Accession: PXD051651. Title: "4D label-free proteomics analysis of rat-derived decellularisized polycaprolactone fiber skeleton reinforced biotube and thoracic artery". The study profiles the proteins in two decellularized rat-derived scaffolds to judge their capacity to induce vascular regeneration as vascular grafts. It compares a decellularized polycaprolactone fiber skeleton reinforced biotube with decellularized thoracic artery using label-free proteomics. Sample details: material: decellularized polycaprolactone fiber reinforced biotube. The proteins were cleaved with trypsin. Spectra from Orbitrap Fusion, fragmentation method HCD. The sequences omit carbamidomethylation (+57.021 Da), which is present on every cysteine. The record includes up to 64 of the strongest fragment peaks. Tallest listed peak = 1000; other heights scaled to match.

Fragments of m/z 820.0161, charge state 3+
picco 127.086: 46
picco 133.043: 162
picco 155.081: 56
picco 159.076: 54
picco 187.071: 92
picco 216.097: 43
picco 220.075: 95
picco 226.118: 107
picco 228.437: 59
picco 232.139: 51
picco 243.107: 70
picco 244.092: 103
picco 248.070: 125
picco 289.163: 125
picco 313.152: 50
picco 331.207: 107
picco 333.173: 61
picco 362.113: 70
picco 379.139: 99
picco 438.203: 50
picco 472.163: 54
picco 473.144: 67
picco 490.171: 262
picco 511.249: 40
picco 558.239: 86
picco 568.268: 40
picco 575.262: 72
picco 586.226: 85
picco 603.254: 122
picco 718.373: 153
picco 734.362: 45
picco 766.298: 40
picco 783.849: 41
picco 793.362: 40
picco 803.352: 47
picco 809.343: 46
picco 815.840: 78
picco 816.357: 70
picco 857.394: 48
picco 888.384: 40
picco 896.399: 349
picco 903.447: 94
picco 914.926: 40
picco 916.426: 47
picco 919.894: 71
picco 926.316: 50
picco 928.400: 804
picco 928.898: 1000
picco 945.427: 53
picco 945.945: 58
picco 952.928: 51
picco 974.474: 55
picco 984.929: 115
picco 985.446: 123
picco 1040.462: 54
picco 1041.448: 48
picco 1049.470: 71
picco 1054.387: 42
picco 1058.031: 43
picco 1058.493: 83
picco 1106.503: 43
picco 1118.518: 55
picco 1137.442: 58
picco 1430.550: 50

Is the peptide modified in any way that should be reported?
Modified: yes (oxidation on M12).

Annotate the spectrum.
y2 +GR 232.14, y3 +V 331.21, y6 +CCD 766.30, y7 +C 926.32, y8 +Q 1054.39, y11 +TKM[Oxidation] 1430.55, y13++ +SI 815.84, y15++ +PQ 928.40, y16++ +L 984.93, b2 +CS 248.07, b3 +N 362.11, b4 +Q 490.17, b5 +L 603.25, y15-CH4SO++ 896.40, y15-NH3++ 919.89, y17-NH3++ 1040.46, b4-H2O 472.16, b4-NH3 473.14, b5-NH3 586.23, a1 133.04, a2 220.08, a5 575.26, int. PQS 313.15, y15++ isotope 928.90

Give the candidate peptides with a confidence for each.
CSNQLPQSITKM[Oxidation]QCCCDVGR (prob. 99%)

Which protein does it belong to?
Fibrillin-1 (Fbn1, A6HPX0), residues 345 to 364.

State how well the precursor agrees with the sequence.
The calculated m/z is 820.0182, so the error is -2.5 ppm.

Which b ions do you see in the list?
b2, b3, b4 and b5.

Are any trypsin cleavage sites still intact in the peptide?
The peptide has 1, after K11.